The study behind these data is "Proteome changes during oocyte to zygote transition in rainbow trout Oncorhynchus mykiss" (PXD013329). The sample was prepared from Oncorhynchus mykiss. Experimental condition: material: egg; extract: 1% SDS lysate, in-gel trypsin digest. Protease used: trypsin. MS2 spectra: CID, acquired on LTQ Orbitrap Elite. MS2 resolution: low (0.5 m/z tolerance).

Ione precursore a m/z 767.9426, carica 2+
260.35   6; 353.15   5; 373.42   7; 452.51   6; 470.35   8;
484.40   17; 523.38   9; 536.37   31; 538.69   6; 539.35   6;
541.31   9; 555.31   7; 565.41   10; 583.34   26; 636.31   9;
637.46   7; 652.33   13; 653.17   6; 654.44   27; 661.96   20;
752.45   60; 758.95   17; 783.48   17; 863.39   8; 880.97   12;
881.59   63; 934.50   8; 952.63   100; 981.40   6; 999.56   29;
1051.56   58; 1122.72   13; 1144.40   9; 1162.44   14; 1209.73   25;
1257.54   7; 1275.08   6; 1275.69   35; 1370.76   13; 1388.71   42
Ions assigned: 260.35 [y2 +LK] | 373.42 [y3 +L] | 536.37 [y4 +Y] | 752.45 [y6 +N(+0.98)T] | 881.59 [y7 +E] | 952.63 [y8 +A] | 1051.56 [y9 +V] | 1122.72 [y10 +A] | 1209.73 [y11 +S] | 661.96 [y12++ +I] | 484.40 [b5] | 583.34 [b6 +V] | 654.44 [b7 +A] | 783.48 [b8 +E] | 999.56 [b10 +N(+0.98)T] | 1162.44 [b11 +Y] | 1275.69 [b12 +L] | 1388.71 [b13 +L] | 863.39 [y7-H2O] | 934.50 [y8-H2O] | 565.41 [b6-H2O] | 636.31 [b7-H2O] | 981.40 [b10-H2O] | 1257.54 [b12-H2O] | 1370.76 [b13-H2O] | 555.31 [a6] | 758.95 [precursor-H2O++]
First choice: VLISAVAEN(+0.98)TYLLK [50%] / VIISAVAEN(+0.98)TYLLK [50%]
The sequence fits with Ile and with Leu.
Observed mass: 1533.871 Da